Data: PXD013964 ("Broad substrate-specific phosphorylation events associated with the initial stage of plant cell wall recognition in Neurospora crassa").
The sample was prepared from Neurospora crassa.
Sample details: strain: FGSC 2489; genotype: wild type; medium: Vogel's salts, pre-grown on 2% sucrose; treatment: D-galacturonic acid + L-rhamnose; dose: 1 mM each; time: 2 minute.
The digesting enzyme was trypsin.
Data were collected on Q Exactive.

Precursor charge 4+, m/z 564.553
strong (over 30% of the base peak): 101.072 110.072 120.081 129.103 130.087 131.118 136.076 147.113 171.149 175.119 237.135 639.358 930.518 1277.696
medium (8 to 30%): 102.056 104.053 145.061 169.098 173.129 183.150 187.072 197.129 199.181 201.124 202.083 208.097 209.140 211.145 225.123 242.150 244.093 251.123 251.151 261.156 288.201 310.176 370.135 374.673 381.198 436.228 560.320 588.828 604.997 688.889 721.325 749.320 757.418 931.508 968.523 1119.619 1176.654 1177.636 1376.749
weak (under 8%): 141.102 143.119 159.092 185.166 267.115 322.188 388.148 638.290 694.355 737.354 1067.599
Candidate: IQGSGGEIHVTGPAFRPLQYK, probability 0.90
PTMs: none
Formula: C102H159N29O29
Matched intensity: 66%
Cleavages seen: 9 of 20
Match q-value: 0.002
Organism: Neurospora crassa
Precursor neutral mass: 2254.183 Da
Fragment assignments: y1+ 147.11, y2+ 310.18, y9++ 560.32, y10+ 1176.65, y10++ 588.83, y11+ 1277.70, y11++ 639.36, y12++ 688.89, y13++ 757.42, y16+++ 605.00, b2+ 242.15, y1-H2O+ 129.10, y1-NH3+ 130.09, b2-NH3+ 225.12, internal PA-CO 141.10, internal GS 145.06, internal PA 169.10, internal VT-CO 173.13, internal PL-CO 183.15, internal GE 187.07, internal VT 201.12, internal GSG 202.08, internal HV-CO 209.14, internal PL 211.15, internal HV 237.14, internal GGE 244.09, internal IH 251.15, Q immonium 101.07, E immonium 102.06, H immonium 110.07, F immonium 120.08, Y immonium 136.08